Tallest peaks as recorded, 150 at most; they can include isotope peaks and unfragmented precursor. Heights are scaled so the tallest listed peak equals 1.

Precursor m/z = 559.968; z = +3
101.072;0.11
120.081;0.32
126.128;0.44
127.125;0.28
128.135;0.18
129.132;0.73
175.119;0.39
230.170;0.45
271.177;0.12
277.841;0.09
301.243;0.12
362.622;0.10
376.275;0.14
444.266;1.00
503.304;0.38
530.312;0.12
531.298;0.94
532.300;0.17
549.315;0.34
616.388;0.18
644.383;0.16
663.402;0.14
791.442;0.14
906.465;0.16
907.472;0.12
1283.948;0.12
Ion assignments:
- 101.072: imm. Q
- 120.081: imm. F
- 126.128: reporter ion
- 127.125: reporter ion
- 128.135: reporter ion
- 129.132: reporter ion
- 175.119: y1
- 230.170: cleaved tag
- 271.177: y2-NH3
- 301.243: a1
- 444.266: b2
- 503.304: a3
- 531.298: b3
- 532.300: b3 isotope
- 549.315: y4
- 616.388: a4
- 644.383: b4
- 791.442: y6
- 906.465: y7
- 907.472: y7 isotope
Candidate: (+229.16)-VDSLQDEINFLR (99%)
Mods: a TMT 6/10/11-plex tag on the N-terminus; Chemical formula: C71[13C]4H121N18[15N]O24; Monoisotopic mass: 1676.8936 Da; Intensity explained: 90%; Protein: Keratin 5 (krt5, F1QV31); Residues: 280-291; Taxon: Danio rerio

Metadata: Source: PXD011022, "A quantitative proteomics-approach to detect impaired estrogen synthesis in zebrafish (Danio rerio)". Biological source: Danio rerio. The sample: material: testis; time: 21 days exposure. Peptides were produced with trypsin as the protease. The instrument used was Q Exactive.